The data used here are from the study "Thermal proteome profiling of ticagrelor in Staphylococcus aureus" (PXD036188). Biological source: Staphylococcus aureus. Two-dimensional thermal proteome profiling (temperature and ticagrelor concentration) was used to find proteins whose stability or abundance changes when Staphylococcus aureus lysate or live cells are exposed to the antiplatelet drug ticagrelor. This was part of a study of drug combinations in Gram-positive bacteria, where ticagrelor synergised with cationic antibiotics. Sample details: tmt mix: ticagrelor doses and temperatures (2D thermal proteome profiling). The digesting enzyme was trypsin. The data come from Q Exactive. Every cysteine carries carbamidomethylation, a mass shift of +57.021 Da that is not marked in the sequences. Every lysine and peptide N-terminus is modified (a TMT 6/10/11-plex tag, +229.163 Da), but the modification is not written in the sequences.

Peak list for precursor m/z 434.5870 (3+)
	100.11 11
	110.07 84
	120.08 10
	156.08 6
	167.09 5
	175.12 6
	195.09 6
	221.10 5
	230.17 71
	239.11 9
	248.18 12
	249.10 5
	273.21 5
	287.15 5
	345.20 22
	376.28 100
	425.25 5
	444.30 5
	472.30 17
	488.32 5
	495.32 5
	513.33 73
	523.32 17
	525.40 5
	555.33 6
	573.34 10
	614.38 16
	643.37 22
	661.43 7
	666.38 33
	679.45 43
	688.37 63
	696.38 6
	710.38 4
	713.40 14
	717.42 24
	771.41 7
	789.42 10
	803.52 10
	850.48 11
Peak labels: {"376.28": "y1", "513.33": "y2", "614.38": "y3", "472.30": "b2", "573.34": "b3", "688.37": "b4", "789.42": "b5", "495.32": "y2-H2O", "555.33": "b3-H2O", "771.41": "b5-H2O", "444.30": "a2", "221.10": "internal TH-H2O", "239.11": "internal TH", "110.07": "immonium H", "230.17": "intact tag"}
Best match: ELTDTHK
ID confidence: high
Mods: only the fixed ones
Chemical formula: C51[13C]8H98N12[15N]2O18
Monoisotopic mass: 1300.7393 Da
Mass error: -0.1 ppm
Matched intensity: 62%
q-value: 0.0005
Measured neutral mass: 1300.739 Da
Order not shown by the fragments: E1-L2